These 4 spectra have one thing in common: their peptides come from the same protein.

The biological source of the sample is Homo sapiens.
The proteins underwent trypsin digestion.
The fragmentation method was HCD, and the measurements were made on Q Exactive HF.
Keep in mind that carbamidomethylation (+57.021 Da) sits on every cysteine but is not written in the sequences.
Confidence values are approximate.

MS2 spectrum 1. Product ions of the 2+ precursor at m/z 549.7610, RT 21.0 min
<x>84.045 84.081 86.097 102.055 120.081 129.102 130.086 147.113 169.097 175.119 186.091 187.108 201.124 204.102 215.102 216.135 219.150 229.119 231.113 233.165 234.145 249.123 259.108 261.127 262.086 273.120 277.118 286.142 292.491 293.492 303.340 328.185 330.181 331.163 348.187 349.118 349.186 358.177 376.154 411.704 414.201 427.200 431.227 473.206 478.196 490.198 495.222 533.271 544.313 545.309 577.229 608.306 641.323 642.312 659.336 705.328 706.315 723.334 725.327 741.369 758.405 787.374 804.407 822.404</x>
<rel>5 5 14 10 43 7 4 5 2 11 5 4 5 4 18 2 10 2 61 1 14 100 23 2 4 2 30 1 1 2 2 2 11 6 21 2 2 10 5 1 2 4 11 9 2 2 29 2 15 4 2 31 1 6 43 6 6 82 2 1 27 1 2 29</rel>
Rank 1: EFVDLM(+15.99)NSK 99%
Peaks accounted for: a2 (249.123) | y6 (723.334) | y6-CH4SO (659.336) | imm(F) (120.081) | y5 (608.306) | b2 (277.118) | y4 (495.222) | y7 (822.404) | y7-CH4SO (758.405) | b2-H2O (259.108) | y3 (348.187) | int(VD) (215.102) | y2 (234.145) | imm(L/I) (86.097) | y4-CH4SO (431.227) | a1 (102.055) | b3-H2O (358.177) | b4-H2O (473.206) | y1-H2O (129.102) | y3-NH3 (331.163) | y6-H2O (705.328) | y1 (147.113) | imm(E-H2O) (84.045) | int(DL-CO) (201.124) | imm(K-NH3) (84.081) | int(DLM(+15.99)) (376.154) | y1-NH3 (130.086) | int(M(+15.99)N) (262.086) | int(VD-CO) (187.108) | y4-NH3 (478.196) | int(LM(+15.99)) (261.127) | int(DLM(+15.99)N) (490.198) | int(M(+15.99)NS) (349.118) | int(DL) (229.119) | y2-H2O (216.135) | int(VDL) (328.185) | y7++ (411.704)

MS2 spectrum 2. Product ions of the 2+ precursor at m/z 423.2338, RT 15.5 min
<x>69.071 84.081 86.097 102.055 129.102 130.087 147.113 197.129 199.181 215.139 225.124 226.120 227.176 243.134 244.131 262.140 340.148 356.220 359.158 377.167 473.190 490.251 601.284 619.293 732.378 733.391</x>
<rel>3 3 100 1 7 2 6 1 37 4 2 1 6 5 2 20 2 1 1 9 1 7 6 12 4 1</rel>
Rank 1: IIELDDK 99%
Peaks accounted for: imm(L/I) (86.097) | a2 (199.181) | y2 (262.140) | y5 (619.293) | y3 (377.167) | y1-H2O (129.102) | y4 (490.251) | y1 (147.113) | y5-H2O (601.284) | b2 (227.176) | int(IE) (243.134) | int(IE-CO) (215.139) | y6 (732.378) | imm(K-NH3) (84.081) | int(IE-H2O) (225.124) | y1-NH3 (130.087) | y2-H2O (244.131) | imm(E) (102.055) | int(ELDD) (473.190) | y3-H2O (359.158) | b3 (356.220)

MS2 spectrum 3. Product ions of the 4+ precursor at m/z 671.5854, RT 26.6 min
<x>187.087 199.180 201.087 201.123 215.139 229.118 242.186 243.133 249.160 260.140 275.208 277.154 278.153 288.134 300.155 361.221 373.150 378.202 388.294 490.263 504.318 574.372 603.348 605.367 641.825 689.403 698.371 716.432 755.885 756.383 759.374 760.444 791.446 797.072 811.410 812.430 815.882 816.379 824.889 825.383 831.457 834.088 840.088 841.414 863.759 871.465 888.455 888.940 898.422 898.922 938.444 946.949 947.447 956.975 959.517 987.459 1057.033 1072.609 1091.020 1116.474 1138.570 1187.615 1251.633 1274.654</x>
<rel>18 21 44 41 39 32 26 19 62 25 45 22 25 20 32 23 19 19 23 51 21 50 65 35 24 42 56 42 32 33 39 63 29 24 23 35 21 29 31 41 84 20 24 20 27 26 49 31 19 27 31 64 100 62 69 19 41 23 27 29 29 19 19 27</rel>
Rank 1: KVYITWPDEHYSEFQADWLKK 99%
Peaks accounted for: y15++ M+1 (947.447) | y15++ (946.949) | y6 (760.444) | y4 (574.372) | y2 (275.208) | y5 (689.403) | b5 (605.367) | b13++ (824.889) | y15-NH3++ (938.444) | b6 (791.446) | b13-NH3++ (816.379) | b14++ M+1 (898.922) | b7-NH3 (871.465) | y3 (388.294) | b13-H2O++ (815.882) | b4 (504.318) | y10 (1251.633) | b14++ (898.422) | int(YIT) (378.202) | int(ADW) (373.150)

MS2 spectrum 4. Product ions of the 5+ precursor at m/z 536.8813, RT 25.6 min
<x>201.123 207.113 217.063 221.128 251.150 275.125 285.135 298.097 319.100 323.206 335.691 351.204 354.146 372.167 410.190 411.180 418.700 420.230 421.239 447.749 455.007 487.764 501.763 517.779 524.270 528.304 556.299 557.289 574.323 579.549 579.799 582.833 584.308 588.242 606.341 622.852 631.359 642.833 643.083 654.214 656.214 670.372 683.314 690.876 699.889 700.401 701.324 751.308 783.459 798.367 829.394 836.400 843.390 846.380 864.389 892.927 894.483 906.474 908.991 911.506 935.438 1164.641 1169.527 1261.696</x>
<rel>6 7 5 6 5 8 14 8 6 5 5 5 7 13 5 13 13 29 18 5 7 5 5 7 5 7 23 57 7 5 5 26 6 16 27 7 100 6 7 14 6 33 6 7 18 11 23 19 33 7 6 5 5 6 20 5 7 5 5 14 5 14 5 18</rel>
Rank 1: LSFHTDYPALHHPPGVQLLHCIK 99%
Peaks accounted for: y11++ (631.359) | y4 (557.289) | y6 (783.459) | y5 (670.372) | y3 (420.230) | y16+++ (606.341) | y10++ (582.833) | b6 (701.324) | int(PALHH) (556.299) | b7 (864.389) | y12++ (699.889) | y11 (1261.696) | y11+++ (421.239) | y10 (1164.641) | y7 (911.506) | int(FH) (285.135) | int(LHC) (411.180) | int(SFH) (372.167) | int(HC) (298.097) | int(HH) (275.125) | y7-NH3 (894.483) | y10-NH3++ (574.323) | y11-NH3++ (622.852) | b2 (201.123) | b7-H2O (846.380) | b6-H2O (683.314) | int(PPGV) (351.204) | a7 (836.400) | y7-NH3++ (447.749) | int(LH) (251.150) | y16++ (908.991) | int(LLHC) (524.270) | y5++ (335.691)

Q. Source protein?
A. Gamma-butyrobetaine dioxygenase (BBOX1, O75936).

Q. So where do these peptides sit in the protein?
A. KVYITWPDEHYSEFQADWLKK (73-93), LSFHTDYPALHHPPGVQLLHCIK (199-221), IIELDDK (277-283), EFVDLMNSK (316-324).

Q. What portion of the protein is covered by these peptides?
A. Of the 387 residues in the protein, the peptides cover 60, or 16%.